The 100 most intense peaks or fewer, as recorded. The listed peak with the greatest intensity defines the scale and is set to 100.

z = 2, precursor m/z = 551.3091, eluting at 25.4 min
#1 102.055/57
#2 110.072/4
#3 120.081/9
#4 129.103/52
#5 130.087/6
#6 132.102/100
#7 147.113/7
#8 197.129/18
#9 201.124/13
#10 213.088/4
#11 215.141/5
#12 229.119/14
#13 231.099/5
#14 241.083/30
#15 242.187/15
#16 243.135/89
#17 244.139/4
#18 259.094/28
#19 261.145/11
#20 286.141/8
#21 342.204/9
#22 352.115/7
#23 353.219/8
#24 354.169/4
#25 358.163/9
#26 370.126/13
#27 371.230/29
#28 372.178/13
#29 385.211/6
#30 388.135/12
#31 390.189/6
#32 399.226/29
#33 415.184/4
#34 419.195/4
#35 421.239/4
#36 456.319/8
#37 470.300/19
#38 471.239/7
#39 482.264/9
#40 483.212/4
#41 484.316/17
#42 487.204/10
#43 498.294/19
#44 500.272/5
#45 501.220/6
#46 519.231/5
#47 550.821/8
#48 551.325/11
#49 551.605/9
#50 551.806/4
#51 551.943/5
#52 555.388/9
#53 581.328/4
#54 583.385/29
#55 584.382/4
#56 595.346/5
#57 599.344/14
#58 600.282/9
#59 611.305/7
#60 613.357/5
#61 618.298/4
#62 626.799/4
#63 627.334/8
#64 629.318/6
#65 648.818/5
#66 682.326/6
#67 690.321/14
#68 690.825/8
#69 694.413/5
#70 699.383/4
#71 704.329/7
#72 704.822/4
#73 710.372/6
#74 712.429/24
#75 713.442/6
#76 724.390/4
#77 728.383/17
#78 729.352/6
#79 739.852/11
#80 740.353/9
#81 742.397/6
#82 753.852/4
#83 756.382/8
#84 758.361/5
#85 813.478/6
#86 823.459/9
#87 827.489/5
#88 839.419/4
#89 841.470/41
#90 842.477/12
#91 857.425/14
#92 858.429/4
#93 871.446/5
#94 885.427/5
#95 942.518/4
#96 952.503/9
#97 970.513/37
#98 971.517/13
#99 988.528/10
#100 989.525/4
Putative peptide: IKEIVEEEL (firm, 99%)
Precursor error: +6.5 ppm | Intensity explained: 61% | Bonds covered: 8 of 8 | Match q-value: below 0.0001 | Protein: Phosphoserine phosphatase (MMP0542, Q6LZT1) | Position in protein: 201-209 | Species: Methanococcus maripaludis
Explained peaks: immonium E at 102.055, y1 at 132.102, int(VE-CO) at 201.124, int(VE) at 229.119, int(EE-CO) at 231.099, int(EE-H2O) at 241.083, b2 at 242.187, y2-H2O at 243.135, y2-H2O isotope at 244.139, int(EE) at 259.094, y2 at 261.145, int(EIV) at 342.204, b3-H2O at 353.219, int(VEE) at 358.163, int(EEE-H2O) at 370.126, b3 at 371.230, y3-H2O at 372.178, int(EEE) at 388.135, y3 at 390.189, b7 2+ at 421.239, a4 at 456.319, int(KEIV) at 470.300, b4 at 484.316, int(VEEE) at 487.204, y4-H2O at 501.220, y4 at 519.231, a5 at 555.388, b5 at 583.385, b5 isotope at 584.382, y5 at 618.298, b6-H2O at 694.413, b6 at 712.429, a7 at 813.478, b7-H2O at 823.459, b7 at 841.470, b7 isotope at 842.477, a8 at 942.518, b8-H2O at 952.503, b8 at 970.513, b8 isotope at 971.517, y8 at 988.528, y8 isotope at 989.525

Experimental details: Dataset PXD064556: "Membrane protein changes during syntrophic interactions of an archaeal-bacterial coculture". The study covers Nitratidesulfovibrio vulgaris str. Hildenborough and Methanococcus maripaludis S2. Conditions of this sample: material: whole cells; medium: CCMA medium, anaerobic, 37 °C; time: stationary phase. Cleavage enzyme: trypsin. Fragment spectra were generated by HCD and measured on Orbitrap Exploris 480.